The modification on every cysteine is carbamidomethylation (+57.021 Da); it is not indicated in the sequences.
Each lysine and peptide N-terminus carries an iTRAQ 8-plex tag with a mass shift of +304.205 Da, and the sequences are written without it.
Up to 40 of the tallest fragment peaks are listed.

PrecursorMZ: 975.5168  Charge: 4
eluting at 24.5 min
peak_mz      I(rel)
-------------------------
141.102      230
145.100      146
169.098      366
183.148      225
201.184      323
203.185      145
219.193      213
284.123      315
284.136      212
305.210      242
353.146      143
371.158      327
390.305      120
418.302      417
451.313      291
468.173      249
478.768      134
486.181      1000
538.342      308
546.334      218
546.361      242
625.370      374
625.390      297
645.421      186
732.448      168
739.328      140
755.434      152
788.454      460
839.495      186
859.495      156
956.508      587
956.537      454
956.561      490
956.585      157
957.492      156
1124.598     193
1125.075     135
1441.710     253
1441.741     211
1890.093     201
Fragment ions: 451.313 y1 +K, 538.342 y2 +S, 625.390 y3 +S, 788.454 y4 +Y, 859.495 y5 +A, 956.537 y6 +P, 478.768 y6^2+, 1441.710 y11, 418.302 b1 +I, 546.361 b2 +Q, 645.421 b3 +V, 732.448 b4 +S, 755.434 b8^2+, 839.495 b10^2+ +PA, 1124.598 b16^2+, 390.305 a1, 284.123 internal APD, 371.158 internal PDTG, 486.181 internal PADSD, 305.210 intact tag
Top candidate: IQVSSEKEPAPDTGAEPIPADSDPAYSSK
Conf.: 0.99
Calculated mass: 3898.0252 Da
Precursor error: +3.3 ppm
Explained intensity: 55%
Cleavages seen: 14 of 28
Observed mass: 3898.038 Da
Residues the ladder does not order: S5-E8, P9-A10, P11-E16, P17-I18, P19-D23

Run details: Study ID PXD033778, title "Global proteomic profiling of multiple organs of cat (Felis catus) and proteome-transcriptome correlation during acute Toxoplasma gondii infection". Derived from Felis catus. Sample details: time: 7 days post-infection. Enzyme used for proteolysis: trypsin. The peptides were measured on TripleTOF 5600.